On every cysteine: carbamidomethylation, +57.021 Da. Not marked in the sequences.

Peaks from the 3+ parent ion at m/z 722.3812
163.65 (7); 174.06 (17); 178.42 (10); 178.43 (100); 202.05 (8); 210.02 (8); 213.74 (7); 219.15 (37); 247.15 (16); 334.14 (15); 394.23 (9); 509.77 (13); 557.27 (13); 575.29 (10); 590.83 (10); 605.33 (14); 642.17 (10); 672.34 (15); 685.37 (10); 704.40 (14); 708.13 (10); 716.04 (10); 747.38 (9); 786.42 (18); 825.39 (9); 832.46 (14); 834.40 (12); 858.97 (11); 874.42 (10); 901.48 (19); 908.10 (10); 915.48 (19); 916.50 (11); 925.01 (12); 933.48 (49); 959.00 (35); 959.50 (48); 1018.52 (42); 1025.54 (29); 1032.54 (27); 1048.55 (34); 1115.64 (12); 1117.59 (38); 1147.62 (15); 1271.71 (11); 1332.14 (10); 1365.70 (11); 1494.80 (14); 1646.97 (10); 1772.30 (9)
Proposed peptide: ALKYEVQGEVFTKPQLW[Dioxidation]P - probable
PTMs: dioxidation on W17
Formula: C102H153N23O29
Precursor error: +0.6 ppm
Share of listed intensity explained: 33%
From protein: C-reactive protein (CRP, P02741)
Residues: 207-224
Neutral mass: 2164.122 Da
Residues whose order the peaks leave open: A1-E5, G8-E9, Q15-L16
Matched peaks: 334.14 (y2), 509.77 (b9++), 557.27 (y4-H2O), 575.29 (y4), 605.33 (b5), 672.34 (y5), 704.40 (b6), 832.46 (b7), 901.48 (y7), 916.50 (b16++), 1018.52 (b9), 1025.54 (b17++), 1048.55 (y8), 1117.59 (b10), 1147.62 (y9), 1365.70 (b12)

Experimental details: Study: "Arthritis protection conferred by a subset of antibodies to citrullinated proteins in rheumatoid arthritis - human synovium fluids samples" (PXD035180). The biological material was derived from Homo sapiens. Recorded for this sample: material: synovial fluid, immunoprecipitated; clinical group: rheumatoid arthritis. Digestion of the proteins employed trypsin. Precursors were fragmented using HCD; instrument: Orbitrap Fusion Lumos.